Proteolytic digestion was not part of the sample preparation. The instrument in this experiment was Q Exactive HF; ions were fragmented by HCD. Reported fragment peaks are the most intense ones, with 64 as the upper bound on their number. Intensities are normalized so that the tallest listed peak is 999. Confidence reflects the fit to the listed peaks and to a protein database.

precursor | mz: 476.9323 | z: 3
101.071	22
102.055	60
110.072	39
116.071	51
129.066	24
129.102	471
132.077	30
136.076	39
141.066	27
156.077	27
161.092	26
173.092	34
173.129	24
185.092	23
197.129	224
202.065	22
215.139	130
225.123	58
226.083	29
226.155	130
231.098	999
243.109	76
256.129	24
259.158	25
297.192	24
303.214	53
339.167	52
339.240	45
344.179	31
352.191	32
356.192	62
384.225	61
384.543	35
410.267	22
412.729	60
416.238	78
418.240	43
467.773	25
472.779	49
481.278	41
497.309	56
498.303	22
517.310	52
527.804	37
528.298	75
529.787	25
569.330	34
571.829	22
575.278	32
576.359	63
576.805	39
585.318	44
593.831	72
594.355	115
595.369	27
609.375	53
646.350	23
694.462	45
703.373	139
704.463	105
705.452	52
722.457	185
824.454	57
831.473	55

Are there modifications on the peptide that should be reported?
No modification to report.

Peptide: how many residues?
Number of residues: 12.

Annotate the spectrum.
303.214 -> y2 +RK | 418.240 -> y3 +D | 517.310 -> y4 +V | 259.158 -> y4++ | 646.350 -> y5 +E | 703.373 -> y6 +G | 352.191 -> y6++ | 831.473 -> y7 +K | 416.238 -> y7++ | 472.779 -> y8++ +I | 593.831 -> y10++ +NQ | 129.102 -> y1-H2O | 527.804 -> y9-H2O++ | 528.298 -> y9-NH3++ | 585.318 -> y10-NH3++ | 225.123 -> b2-H2O | 339.167 -> b3-H2O | 102.055 -> a1 | 215.139 -> a2 | 356.192 -> internal LNQ | 101.071 -> immonium Q

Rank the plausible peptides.
ELNQIKGEVDRK
Estimated confidence: 0.99

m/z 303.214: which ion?
At m/z 303.214 the ion is y2, which denotes the last 2 residues (RK), charge 1+.